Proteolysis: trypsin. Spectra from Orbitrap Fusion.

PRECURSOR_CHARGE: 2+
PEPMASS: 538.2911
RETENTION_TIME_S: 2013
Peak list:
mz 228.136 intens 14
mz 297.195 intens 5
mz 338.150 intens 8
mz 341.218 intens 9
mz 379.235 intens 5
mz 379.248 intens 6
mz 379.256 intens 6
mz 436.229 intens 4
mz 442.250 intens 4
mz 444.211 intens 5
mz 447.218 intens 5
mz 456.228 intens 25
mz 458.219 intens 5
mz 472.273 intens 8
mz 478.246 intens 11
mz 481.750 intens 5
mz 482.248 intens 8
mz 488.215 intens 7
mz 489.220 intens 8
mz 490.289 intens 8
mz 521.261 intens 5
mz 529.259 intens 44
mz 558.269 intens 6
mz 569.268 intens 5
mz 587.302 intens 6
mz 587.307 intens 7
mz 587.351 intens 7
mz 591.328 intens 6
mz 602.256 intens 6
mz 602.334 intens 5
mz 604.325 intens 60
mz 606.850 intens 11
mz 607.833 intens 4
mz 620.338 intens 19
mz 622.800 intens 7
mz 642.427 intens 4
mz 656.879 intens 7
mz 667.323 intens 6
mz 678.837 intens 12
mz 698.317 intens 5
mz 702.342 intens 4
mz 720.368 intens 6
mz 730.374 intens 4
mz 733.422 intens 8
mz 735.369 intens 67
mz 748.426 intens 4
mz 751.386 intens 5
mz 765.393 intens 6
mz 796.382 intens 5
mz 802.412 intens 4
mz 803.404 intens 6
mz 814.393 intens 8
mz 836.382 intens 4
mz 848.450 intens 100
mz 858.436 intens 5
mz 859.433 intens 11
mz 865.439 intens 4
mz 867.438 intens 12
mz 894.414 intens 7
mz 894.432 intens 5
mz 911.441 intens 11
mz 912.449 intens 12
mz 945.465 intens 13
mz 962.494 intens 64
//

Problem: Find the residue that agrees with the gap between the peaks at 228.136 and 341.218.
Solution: The gap comes to 113.082. The residue that fits is leucine or isoleucine (L/I), residue mass 113.084.

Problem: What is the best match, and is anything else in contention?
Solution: INLMNELTK
Confidence: 99%
Other contenders: -

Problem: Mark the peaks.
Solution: 490.289 [y4], 604.325 [y5], 735.369 [y6], 848.450 [y7], 962.494 [y8], 481.750 [y8++], 228.136 [b2], 341.218 [b3], 472.273 [y4-H2O], 587.302 [y5-NH3], 945.465 [y8-NH3], 569.268 [b5-NH3], 698.317 [b6-NH3], 912.449 [b8-NH3], 458.219 [int. NELT], 488.215 [int. LMNE]

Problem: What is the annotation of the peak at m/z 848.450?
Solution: The ion y7 gives the peak at m/z 848.450; it corresponds to the last 7 residues (LMNELTK), charge 1+.

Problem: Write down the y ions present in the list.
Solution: y4, y5, y6, y7 and y8.

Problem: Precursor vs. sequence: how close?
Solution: The m/z calculates to 538.2944, so the error is -6.2 ppm.